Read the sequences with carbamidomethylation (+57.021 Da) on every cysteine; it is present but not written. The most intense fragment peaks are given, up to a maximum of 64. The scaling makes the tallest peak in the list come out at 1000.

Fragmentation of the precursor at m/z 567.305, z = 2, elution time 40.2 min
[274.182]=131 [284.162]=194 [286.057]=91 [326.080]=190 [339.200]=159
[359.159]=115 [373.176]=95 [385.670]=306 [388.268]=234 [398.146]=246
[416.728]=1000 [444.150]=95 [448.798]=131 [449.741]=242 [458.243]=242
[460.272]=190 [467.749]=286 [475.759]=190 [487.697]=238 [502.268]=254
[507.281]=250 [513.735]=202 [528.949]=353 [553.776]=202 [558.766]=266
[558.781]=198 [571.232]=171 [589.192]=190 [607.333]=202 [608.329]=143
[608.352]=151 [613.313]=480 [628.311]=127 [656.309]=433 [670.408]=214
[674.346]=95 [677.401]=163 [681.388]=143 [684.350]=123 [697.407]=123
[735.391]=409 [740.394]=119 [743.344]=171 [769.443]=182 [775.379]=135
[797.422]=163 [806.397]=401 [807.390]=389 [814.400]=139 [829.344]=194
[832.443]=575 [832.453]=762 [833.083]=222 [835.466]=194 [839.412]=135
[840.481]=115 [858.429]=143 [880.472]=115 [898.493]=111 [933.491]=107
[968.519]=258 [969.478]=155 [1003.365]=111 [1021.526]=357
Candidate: LSTPQFWVR, 0.99
PTMs: none; Theoretical neutral mass: 1132.6029 Da; Backbone bonds with an ion: 6 of 8; Protein match: Acyltransferase (CCNA_03052, A0A0H3CDT5); Protein positions: 100-108; Protein's organism: Caulobacter vibrioides; Observed mass: 1132.595 Da; Order taken from the database: L1-S2, V8-R9
Assignments: y2 (274.182), b3-H2O (284.162), y6²⁺ (416.728), y7-H2O²⁺ (458.243), y3 (460.272), y4 (607.333), b6 (674.346), y5 (735.391), y6 (832.443), y7 (933.491)

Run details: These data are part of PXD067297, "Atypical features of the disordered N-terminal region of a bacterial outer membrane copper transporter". This one is from Caulobacter vibrioides NA1000. The sample: strain: NA1000; medium: PYE. Peptides were generated by digestion with trypsin. Instrument: timsTOF Pro.